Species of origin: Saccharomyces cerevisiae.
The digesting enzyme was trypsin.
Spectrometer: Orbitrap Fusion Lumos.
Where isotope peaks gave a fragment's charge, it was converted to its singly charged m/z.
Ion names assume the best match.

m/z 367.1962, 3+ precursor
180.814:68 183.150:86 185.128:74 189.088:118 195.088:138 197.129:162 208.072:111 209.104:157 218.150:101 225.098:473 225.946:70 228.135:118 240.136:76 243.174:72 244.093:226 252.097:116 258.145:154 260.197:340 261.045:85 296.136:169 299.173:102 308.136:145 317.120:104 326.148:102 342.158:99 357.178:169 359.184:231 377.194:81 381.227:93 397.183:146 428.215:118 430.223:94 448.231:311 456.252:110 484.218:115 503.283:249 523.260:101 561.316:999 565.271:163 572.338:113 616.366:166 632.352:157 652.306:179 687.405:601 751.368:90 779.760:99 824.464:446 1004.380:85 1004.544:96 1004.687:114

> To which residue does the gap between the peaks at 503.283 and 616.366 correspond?
The match is leucine or isoleucine (L/I): gap 113.083, residue mass 113.084.

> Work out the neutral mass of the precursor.
The value is 1098.567 Da, the product of (m/z − 1.00728) and 3.

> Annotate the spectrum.
260.197  y2 +LK
503.283  y4 +NE
616.366  y5 +I
687.405  y6 +A
824.464  y7 +H
456.252  y8 2+ +S
189.088  b2 +ST
484.218  b5 +SHA
243.174  y2-NH3
296.136  int. SHA
299.173  int. AIN
308.136  int. TSH-H2O
326.148  int. TSH
357.178  int. INE
397.183  int. TSHA
428.215  int. AINE

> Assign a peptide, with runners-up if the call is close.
{"STSHAINELK": "99%"}

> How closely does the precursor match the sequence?
Computed m/z 367.1963, giving -0.2 ppm error.